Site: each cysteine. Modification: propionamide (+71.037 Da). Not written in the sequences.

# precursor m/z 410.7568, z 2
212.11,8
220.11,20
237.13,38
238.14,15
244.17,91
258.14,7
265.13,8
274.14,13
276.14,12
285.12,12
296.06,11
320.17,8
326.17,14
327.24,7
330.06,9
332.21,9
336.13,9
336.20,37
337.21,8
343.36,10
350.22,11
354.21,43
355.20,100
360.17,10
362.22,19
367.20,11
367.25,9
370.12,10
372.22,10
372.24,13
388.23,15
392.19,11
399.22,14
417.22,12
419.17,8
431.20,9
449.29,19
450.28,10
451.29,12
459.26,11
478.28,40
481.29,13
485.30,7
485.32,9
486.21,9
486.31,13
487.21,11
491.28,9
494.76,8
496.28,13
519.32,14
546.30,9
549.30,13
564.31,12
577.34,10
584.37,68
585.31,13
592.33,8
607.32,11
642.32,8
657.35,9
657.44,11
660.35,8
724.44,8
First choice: VHVIQPK
Conf.: fairly confident, 95%
Lower-ranked matches: none
Modified residues: none
Calculated mass: 819.4967 Da
Matched intensity: 46%
Observed mass: 819.499 Da
Order not shown by the fragments: V1-H2, P6-K7
Explained peaks: b2 at 237.13 | y2 at 244.17 | b3 at 336.20 | internal HVI at 350.22 | y3-H2O at 354.21 | y3-NH3 at 355.20 | y3 at 372.22 | b4 at 449.29 | internal HVIQ at 478.28 | y4 at 485.30 | b5 at 577.34 | y5 at 584.37

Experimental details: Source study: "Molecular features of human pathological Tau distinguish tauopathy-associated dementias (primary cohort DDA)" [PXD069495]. The analysed material came from Homo sapiens. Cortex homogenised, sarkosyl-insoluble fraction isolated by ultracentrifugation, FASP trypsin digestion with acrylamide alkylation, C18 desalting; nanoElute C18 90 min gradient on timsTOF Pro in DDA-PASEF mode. Conditions of this sample: material: cerebral cortex; clinical group: chronic traumatic encephalopathy; extract: sarkosyl-insoluble fraction. Digestion of the proteins employed trypsin. MS/MS acquired on timsTOF Pro.